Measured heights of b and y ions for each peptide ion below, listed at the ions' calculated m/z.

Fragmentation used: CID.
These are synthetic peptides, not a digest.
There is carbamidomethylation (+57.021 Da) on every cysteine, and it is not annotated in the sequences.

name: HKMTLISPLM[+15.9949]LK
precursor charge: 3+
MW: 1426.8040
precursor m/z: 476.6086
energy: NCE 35
    199.10=4 b3^2
    249.63=1 b4^2
    260.20=1 y2
    266.16=2 b2
    306.17=8 b5^2
    309.19=54 y5^2
    352.70=64 y6^2
    362.71=58 b6^2
    397.20=27 b3
    406.23=33 b7^2
    407.23=4 y3
    409.25=12 y7^2
    454.75=5 b8^2
    465.79=2 y8^2
    498.25=4 b4
    511.30=4 b9^2
    520.32=10 y4
    584.81=2 b10^2
    611.33=24 b5
    617.37=93 y5
    641.36=7 b11^2
    645.88=1 y11^2
    704.40=100 y6
    724.42=31 b6
    811.45=12 b7
    817.49=12 y7

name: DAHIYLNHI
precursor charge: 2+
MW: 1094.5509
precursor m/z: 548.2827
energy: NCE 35
    269.16=10 y2
    324.13=52 b3
    383.20=7 y3
    437.21=33 b4
    455.25=100 y7^2
    482.74=87 b8^2
    490.77=24 y8^2
    496.29=15 y4
    600.28=11 b5
    659.35=69 y5
    713.36=9 b6
    772.44=40 y6
    827.40=23 b7
    909.49=2 y7
    964.46=4 b8

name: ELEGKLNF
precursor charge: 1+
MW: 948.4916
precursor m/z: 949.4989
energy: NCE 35
    372.18=8 b3
    393.21=5 y3
    429.20=5 b4
    521.31=18 y4
    557.29=40 b5
    578.33=48 y5
    670.38=100 b6
    707.37=29 y6
    784.42=94 b7
    820.46=10 y7

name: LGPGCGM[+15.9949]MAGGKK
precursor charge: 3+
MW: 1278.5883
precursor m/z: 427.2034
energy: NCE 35
    171.11=8 b2
    369.69=1 y7^2
    389.25=11 y4
    398.20=2 y8^2
    460.29=2 y5
    478.21=2 y9^2
    506.72=5 y10^2
    555.25=100 y11^2
    583.76=43 y12^2
    591.33=2 y6
    689.27=2 b7
    820.32=1 b8

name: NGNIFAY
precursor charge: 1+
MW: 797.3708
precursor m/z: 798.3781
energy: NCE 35
    286.11=15 b3
    399.20=40 b4
    400.19=5 y3
    513.27=7 y4
    546.27=40 b5
    617.30=100 b6
    627.31=2 y5
    684.34=2 y6